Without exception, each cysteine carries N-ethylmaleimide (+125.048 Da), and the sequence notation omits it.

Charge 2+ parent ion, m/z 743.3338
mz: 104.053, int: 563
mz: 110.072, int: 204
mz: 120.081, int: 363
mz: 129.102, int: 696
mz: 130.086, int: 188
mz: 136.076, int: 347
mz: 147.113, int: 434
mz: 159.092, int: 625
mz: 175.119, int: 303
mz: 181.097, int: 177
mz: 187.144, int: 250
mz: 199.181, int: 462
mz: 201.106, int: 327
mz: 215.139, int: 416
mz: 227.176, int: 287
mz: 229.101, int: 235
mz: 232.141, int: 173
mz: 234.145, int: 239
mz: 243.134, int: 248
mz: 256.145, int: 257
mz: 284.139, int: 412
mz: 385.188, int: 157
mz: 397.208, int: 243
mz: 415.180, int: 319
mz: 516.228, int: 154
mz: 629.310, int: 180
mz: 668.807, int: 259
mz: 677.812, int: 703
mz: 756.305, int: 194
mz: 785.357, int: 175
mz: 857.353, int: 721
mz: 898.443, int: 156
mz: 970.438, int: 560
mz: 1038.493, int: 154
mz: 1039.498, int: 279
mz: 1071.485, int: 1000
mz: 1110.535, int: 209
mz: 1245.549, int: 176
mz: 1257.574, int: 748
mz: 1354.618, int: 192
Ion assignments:
y1 +K: 147.113
y2 +S: 234.145
y3 +Y: 397.208
y6 +DED: 756.305
y7 +T: 857.353
y8 +I: 970.438
y9 +T: 1071.485
y10 +W: 1257.574
y11 +P: 1354.618
y11^2: 677.812
b2 +MP: 229.101
b3 +W: 415.180
b4 +T: 516.228
b5 +I: 629.310
y1-H2O: 129.102
y1-NH3: 130.086
y11-H2O^2: 668.807
a2: 201.106
internal TI-CO: 187.144
internal TI: 215.139
internal PW-CO: 256.145
internal PW: 284.139
internal PWT: 385.188
imm(M): 104.053
imm(Y): 136.076
imm(W): 159.092
Hits:
- MPWTITDEDYSK 0.99
Modified residues: none; Molecular formula: C66H96N14O23S; Monoisotopic mass: 1484.6493 Da; Error: +2.5 ppm; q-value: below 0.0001; Residues whose order the peaks leave open: D7-D9

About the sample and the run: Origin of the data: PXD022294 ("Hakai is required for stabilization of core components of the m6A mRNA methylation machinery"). In terms of species, the sample is from Drosophila melanogaster. Experimental condition: strain: S2R+; material: cells; genotype: control knockdown (lacZ dsRNA). Proteolysis: trypsin. The mass spectrometer used was Q Exactive Plus, with HCD as the fragmentation method.